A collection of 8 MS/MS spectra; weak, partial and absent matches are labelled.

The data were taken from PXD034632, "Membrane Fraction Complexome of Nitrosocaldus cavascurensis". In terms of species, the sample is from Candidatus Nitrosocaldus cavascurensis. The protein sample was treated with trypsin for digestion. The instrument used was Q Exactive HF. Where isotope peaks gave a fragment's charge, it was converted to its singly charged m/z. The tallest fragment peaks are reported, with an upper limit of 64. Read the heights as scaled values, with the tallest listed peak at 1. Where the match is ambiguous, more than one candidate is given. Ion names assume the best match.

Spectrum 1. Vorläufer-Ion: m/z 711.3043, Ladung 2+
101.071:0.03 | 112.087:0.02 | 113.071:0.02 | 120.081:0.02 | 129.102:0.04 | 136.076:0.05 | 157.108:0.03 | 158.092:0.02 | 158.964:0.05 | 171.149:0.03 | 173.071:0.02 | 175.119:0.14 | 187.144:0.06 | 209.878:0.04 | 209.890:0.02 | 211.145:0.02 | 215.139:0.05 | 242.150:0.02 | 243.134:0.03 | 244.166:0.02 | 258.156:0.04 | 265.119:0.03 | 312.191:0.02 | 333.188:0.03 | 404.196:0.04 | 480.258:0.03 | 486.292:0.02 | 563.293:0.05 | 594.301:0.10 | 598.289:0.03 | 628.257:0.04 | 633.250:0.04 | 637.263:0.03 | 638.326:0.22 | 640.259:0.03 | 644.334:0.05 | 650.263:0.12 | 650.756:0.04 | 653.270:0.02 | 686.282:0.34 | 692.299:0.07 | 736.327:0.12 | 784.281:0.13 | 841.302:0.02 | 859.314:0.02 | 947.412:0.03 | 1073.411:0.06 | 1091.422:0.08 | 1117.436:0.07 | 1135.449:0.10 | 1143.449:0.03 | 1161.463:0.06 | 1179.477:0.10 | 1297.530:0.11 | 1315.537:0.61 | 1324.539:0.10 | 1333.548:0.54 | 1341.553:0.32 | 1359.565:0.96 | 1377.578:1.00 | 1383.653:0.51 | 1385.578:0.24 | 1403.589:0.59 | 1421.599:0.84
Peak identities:
175.119 y1
333.188 y3
480.258 y4
638.326 y6
1179.477 y11
243.134 b2
784.281 b7
841.302 b8
157.108 y1-H2O
158.092 y1-NH3
258.156 y2-H2O
563.293 y5-H2O
1161.463 y11-H2O
215.139 a2
1421.599 prec
112.087 Imm-R-NH3
120.081 Imm-F
136.076 Imm-Y
Best candidate: IEYAGPDGTFGTR with a calcium ion in place of two protons (+37.947 Da) (unlocalised)
Certainty: tentative
Precursor neutral mass: 1420.594 Da

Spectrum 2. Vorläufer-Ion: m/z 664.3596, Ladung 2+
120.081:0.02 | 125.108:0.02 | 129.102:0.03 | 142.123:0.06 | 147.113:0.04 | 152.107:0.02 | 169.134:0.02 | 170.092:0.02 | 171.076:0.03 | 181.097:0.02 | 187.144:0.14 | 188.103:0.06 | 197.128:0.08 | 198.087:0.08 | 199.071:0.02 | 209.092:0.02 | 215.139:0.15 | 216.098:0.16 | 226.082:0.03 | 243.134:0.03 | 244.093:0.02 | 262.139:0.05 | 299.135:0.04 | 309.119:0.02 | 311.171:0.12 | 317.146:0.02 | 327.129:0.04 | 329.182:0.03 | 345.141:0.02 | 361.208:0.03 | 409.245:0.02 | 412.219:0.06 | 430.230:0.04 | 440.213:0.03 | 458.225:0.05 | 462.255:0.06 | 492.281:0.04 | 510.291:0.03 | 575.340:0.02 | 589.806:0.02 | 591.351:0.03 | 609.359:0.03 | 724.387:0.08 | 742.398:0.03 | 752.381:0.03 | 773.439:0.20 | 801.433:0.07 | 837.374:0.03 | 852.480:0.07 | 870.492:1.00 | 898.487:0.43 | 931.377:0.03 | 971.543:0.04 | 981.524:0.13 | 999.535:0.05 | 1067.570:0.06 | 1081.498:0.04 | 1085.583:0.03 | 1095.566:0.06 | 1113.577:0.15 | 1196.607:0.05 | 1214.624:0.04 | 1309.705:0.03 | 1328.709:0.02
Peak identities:
147.113 y1
262.139 y2
361.208 y3
462.255 y4
575.340 y5
773.439 y7
870.492 y8
999.535 y9
1113.577 y10
1214.624 y11
215.139 b2
329.182 b3
458.225 b4
129.102 y1-H2O
852.480 y8-H2O
981.524 y9-H2O
1095.566 y10-H2O
1196.607 y11-H2O
197.128 b2-H2O
311.171 b3-H2O
440.213 b4-H2O
187.144 a2
430.230 a4
188.103 int. TN-CO
198.087 int. TN-H2O
216.098 int. TN
226.082 int. NT(+27.99)-H2O
244.093 int. NT(+27.99)
327.129 int. TNT(+27.99)-H2O
345.141 int. TNT(+27.99)
409.245 int. PPTL
510.291 int. PPTLT
609.359 int. PPTLTV
Best candidate: LTNT(+27.99)PPTLTVDK
Certainty: good
Error: +1.2 ppm; Intensity explained: 68%; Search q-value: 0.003; Protein match: Putative Surface associated S-layer protein (NCAV_0187, A0A2K5AP30); Residues: 431-442; Species: Candidatus Nitrosocaldus; Precursor neutral mass: 1326.705 Da

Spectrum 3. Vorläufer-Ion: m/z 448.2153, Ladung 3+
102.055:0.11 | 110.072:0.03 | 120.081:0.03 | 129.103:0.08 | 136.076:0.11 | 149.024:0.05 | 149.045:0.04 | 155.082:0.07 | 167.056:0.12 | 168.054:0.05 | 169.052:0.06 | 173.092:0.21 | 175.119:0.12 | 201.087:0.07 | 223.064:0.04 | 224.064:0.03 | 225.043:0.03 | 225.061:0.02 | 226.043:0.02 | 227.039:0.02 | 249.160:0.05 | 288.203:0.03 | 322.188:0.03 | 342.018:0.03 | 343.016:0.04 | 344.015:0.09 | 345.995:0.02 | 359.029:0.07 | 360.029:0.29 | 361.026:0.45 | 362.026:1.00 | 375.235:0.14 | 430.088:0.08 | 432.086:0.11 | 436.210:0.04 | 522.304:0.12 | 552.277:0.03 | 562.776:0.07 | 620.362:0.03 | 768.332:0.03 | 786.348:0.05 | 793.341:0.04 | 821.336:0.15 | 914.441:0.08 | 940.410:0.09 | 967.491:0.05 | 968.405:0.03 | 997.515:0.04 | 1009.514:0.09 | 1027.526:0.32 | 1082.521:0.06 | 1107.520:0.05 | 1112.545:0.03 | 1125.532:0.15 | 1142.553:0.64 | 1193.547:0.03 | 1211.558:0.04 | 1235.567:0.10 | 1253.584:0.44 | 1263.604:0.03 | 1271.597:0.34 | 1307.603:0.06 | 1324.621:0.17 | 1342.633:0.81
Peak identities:
175.119 y1
288.203 y2
375.235 y3
522.304 y4
786.348 y6
914.441 y7
1027.526 y8
1142.553 y9
1271.597 y10
201.087 b2
821.336 b7
968.405 b8
768.332 y6-H2O
1009.514 y8-H2O
1125.532 y9-NH3
562.776 y9-H2O²⁺
1253.584 y10-H2O
173.092 a2
793.341 a7
940.410 a8
1342.633 prec
102.055 Imm-E
120.081 Imm-F
Best candidate: AEDIKPEFSIR with a calcium ion in place of two protons (+37.947 Da) (unlocalised)
Certainty: good
Protein match: YNCE-like beta-propeller domain-containing protein (NCAV_0415, A0A2K5APS5); Residues: 442-452; Species: Candidatus Nitrosocaldus; Precursor neutral mass: 1341.624 Da

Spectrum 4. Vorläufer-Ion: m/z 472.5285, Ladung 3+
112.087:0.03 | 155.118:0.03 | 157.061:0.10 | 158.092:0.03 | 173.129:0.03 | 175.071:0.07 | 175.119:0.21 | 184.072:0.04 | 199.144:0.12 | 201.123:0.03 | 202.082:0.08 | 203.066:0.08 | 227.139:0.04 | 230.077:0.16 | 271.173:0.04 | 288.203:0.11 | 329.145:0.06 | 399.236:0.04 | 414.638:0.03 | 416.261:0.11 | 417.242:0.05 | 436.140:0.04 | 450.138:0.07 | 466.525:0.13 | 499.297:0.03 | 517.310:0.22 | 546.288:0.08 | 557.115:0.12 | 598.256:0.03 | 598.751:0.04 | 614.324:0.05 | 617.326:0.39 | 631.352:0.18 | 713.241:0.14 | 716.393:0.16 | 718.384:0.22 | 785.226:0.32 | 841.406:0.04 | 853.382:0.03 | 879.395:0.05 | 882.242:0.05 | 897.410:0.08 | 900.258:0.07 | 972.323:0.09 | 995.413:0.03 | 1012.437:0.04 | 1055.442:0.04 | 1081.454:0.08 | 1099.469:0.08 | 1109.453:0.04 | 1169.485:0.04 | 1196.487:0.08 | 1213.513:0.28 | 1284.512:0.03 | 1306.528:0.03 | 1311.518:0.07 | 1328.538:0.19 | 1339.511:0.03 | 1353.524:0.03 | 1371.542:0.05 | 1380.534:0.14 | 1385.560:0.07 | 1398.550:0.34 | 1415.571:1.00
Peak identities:
175.119 y1
288.203 y2
416.261 y3
517.310 y4
631.352 y5
1012.437 y8
1099.469 y9
1213.513 y10
1328.538 y11
203.066 b2
557.115 b5
785.226 b7
158.092 y1-NH3
271.173 y2-NH3
399.236 y3-NH3
499.297 y4-H2O
614.324 y5-NH3
995.413 y8-NH3
1081.454 y9-H2O
1196.487 y10-NH3
598.256 y10-H2O²⁺
598.751 y10-NH3²⁺
1311.518 y11-NH3
882.242 b8-NH3
175.071 a2
466.525 prec-H2O³⁺
1415.571 prec
112.087 Imm-R-NH3
Best candidate: SDNSDLDNTQIR with a calcium ion in place of two protons (+37.947 Da) (unlocalised)
Certainty: good
Protein match: Putative Surface associated S-layer protein (NCAV_0187, A0A2K5AP30); Residues: 675-686; Species: Candidatus Nitrosocaldus; Precursor neutral mass: 1414.564 Da

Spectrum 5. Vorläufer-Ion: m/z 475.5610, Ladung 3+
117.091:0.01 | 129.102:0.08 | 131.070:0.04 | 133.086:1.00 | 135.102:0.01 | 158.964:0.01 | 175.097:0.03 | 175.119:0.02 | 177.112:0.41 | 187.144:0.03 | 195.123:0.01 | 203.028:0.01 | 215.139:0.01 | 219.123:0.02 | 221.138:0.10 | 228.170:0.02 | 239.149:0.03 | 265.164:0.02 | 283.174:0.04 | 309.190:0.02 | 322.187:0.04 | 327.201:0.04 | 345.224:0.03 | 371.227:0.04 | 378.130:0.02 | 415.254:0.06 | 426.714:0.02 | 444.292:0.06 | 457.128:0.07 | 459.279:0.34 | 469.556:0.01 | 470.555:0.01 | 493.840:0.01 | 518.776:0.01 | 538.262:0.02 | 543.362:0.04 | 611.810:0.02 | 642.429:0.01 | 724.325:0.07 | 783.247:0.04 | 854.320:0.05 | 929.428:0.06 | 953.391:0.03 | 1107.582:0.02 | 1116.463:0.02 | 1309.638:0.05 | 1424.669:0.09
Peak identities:
175.119 y1
345.224 y3
444.292 y4
543.362 y5
642.429 y6
518.776 y9²⁺
1107.582 y10
611.810 y11²⁺
1309.638 y12
783.247 b7
469.556 prec-H2O³⁺
1424.669 prec
Best candidate: DSDAVEQVVVGLR, carrying a calcium ion in place of two protons (+37.947 Da) at an undetermined site
Certainty: tentative
Precursor neutral mass: 1423.661 Da

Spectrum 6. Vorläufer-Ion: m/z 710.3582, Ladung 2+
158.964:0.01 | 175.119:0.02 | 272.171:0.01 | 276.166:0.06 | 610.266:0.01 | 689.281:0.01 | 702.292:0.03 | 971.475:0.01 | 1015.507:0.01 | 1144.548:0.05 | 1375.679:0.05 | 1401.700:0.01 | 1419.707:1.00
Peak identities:
175.119 y1
276.166 y2
971.475 y9
1015.507 b10
1144.548 b11
1419.707 prec
Best candidate: VVVEAATPPEETR with a sodium ion in place of a proton (+21.982 Da) (unlocalised)
Certainty: tentative
Precursor neutral mass: 1418.702 Da

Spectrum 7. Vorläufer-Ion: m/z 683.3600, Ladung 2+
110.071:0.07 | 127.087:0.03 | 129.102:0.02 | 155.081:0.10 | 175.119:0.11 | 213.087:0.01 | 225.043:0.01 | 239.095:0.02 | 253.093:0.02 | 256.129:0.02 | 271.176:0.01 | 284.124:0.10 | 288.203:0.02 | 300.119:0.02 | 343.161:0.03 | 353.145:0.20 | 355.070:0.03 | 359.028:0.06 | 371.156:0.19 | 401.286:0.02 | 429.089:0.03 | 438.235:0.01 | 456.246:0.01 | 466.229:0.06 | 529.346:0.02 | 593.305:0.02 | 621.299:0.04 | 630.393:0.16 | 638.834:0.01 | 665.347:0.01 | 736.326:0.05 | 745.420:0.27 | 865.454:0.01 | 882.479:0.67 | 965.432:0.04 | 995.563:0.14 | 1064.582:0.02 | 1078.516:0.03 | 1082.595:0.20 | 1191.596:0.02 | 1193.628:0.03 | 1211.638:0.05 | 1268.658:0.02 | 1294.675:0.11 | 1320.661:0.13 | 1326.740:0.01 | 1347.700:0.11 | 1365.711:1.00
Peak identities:
175.119 y1
288.203 y2
401.286 y3
529.346 y4
630.393 y5
745.420 y6
882.479 y7
995.563 y8
1082.595 y9
1211.638 y10
1268.658 y11
155.081 b2
284.124 b3
371.156 b4
621.299 b6
736.326 b7
965.432 b9
1078.516 b10
1191.596 b11
271.176 y2-NH3
865.454 y7-NH3
1064.582 y9-H2O
1193.628 y10-H2O
353.145 b4-H2O
466.229 b5-H2O
127.087 a2
256.129 a3
343.161 a4
593.305 a6
1365.711 prec
253.093 int. HD
110.071 Imm-H
Best candidate: (+26.02)-AGESLHDTQLIR
Certainty: fair
Precursor neutral mass: 1364.705 Da

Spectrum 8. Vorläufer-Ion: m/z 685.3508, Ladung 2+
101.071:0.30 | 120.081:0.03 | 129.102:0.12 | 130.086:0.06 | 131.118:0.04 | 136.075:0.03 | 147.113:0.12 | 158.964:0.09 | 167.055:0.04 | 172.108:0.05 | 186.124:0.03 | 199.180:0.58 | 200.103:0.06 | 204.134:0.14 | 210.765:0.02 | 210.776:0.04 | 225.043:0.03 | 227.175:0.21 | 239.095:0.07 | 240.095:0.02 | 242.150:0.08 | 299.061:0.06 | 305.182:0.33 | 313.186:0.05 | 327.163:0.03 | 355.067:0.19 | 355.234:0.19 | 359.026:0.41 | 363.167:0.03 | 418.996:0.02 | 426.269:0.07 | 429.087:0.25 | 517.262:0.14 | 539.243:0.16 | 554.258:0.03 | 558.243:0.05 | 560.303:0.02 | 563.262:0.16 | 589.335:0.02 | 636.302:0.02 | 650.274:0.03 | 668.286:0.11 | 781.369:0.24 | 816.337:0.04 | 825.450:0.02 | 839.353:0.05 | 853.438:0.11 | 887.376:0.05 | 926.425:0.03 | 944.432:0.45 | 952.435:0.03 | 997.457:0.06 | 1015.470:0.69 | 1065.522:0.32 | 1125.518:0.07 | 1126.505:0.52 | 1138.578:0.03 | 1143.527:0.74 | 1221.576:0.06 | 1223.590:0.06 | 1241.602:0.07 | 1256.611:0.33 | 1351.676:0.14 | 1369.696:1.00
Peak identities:
147.113 y1
204.134 y2
305.182 y3
517.262 y5
668.286 y6
781.369 y7
944.432 y8
1015.470 y9
1143.527 y10
1256.611 y11
227.175 b2
355.234 b3
426.269 b4
589.335 b5
853.438 b7
1065.522 b9
1223.590 b11
129.102 y1-H2O
130.086 y1-NH3
186.124 y2-H2O
650.274 y6-H2O
926.425 y8-H2O
997.457 y9-H2O
1125.518 y10-H2O
1126.505 y10-NH3
563.262 y10-H2O²⁺
199.180 a2
825.450 a7
1369.696 prec
172.108 int. QA-CO
200.103 int. QA
242.150 int. LQ
313.186 int. LQA
363.167 int. QAY
101.071 Imm-Q
136.075 Imm-Y
Best candidate: LLQAYIEPDTGK with a sodium ion in place of a proton (+21.982 Da); the site is not settled
Certainty: good
Protein match: Putative adhesin (NCAV_1344, A0A2K5AS86); Residues: 883-894; Species: Candidatus Nitrosocaldus; Precursor neutral mass: 1368.687 Da